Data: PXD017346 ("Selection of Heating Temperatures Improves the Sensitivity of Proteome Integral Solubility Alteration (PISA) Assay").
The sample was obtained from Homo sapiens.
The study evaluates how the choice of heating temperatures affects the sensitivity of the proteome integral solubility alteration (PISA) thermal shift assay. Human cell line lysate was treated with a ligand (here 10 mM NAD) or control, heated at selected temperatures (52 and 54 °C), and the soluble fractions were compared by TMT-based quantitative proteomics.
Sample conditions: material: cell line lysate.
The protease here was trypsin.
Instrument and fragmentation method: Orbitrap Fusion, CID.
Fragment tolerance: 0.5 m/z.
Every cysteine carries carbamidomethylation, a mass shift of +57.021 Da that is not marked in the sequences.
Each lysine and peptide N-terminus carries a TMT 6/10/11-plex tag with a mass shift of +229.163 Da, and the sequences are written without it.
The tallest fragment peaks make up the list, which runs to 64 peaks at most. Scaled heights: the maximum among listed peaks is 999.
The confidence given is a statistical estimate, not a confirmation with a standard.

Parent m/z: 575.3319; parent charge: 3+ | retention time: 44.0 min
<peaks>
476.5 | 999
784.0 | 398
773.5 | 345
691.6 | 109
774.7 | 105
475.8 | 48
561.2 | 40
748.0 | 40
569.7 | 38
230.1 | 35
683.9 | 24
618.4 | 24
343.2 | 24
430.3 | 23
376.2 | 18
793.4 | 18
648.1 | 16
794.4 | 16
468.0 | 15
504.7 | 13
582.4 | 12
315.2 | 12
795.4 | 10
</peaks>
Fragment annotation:
343.2 b1
430.3 b2
569.7 p-H2O+++
618.4 b9++
691.6 y10++
Top hit: ISMPDVNLNLK and a sodium ion in place of a proton (+21.982 Da), position not fixed by the fragments
Estimated confidence: 40%
Next best: none found
Observed mass: 1722.974 Da